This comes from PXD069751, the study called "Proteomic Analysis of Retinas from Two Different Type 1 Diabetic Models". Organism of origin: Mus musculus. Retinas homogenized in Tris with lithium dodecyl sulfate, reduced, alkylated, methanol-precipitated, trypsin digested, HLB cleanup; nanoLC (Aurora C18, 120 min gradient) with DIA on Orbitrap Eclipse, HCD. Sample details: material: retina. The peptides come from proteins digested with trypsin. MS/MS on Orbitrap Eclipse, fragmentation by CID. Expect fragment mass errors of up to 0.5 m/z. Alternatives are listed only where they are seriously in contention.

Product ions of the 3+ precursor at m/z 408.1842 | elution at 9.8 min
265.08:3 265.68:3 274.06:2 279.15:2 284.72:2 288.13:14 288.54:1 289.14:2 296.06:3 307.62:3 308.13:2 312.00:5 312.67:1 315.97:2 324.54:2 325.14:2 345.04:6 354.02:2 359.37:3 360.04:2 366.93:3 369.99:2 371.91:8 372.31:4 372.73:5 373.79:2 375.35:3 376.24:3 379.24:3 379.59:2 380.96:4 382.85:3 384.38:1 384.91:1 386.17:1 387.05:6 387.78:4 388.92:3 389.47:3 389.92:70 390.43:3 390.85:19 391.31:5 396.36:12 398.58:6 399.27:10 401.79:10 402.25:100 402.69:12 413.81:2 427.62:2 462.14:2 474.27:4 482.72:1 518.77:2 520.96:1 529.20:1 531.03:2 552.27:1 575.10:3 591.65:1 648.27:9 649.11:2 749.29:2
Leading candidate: RGEMTGEEGEK
Probability: 80%
Ion assignments: 288.13 b5(2+) | 375.35 y7(2+) | 402.25 parent-18(3+) | 648.27 y6 | 649.11 y6 iso1